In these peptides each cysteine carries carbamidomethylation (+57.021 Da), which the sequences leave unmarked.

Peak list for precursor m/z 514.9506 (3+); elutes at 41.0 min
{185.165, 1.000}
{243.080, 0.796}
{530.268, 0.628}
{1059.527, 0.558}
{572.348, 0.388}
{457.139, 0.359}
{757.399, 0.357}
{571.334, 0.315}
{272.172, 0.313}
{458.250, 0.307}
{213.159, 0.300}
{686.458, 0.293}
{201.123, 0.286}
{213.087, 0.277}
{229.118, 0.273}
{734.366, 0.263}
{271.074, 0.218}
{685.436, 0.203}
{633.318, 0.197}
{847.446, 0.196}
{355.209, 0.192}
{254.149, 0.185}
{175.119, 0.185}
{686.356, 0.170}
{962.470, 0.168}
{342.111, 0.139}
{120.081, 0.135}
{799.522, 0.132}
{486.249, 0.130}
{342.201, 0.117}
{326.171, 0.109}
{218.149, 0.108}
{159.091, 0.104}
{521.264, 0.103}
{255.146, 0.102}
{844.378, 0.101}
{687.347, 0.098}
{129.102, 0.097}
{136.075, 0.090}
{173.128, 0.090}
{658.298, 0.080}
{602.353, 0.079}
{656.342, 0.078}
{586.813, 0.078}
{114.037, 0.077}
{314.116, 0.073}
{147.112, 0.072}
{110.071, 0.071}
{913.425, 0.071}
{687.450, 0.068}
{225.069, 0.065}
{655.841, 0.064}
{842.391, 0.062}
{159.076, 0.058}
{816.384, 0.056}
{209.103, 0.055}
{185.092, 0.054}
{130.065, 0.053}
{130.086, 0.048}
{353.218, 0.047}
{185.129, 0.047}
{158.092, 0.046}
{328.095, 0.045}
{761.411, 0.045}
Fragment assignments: 147.112 y1 +K, 218.149 y2 +A, 355.209 y3 +H, 486.249 y4 +M, 633.318 y5 +F, 734.366 y6 +T, 847.446 y7 +L, 962.470 y8 +D, 1059.527 y9 +P, 530.268 y9 2+, 586.813 y10 2+ +L, 213.159 b2 +VI, 129.102 y1-H2O, 130.086 y1-NH3, 201.123 y2-NH3, 521.264 y9-H2O 2+, 353.218 b4-H2O, 185.165 a2, 326.171 internal-LPD, 110.071 immonium H, 120.081 immonium F
Interpretation: VIASLPDLTFMHAK (99%)
Chemical formula: C71H115N17O19S | Mass error: +1.5 ppm | Share of listed intensity explained: 41% | Bonds covered: 11 of 13 | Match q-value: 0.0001 | Organism: Mus musculus | Measured neutral mass: 1541.830 Da | Residues the ladder does not order: V1-I2, A3-S4

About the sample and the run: Material from Mus musculus was analysed. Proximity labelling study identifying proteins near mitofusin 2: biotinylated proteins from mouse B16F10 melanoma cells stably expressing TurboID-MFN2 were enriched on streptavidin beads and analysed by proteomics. Recorded for this sample: strain: B16F10; material: cells; genotype: stable expression of TurboID-MFN2; extract: streptavidin pull-down of biotinylated proteins. Digestion of the proteins employed trypsin. The fragmentation method was HCD, and the measurements were made on Q Exactive.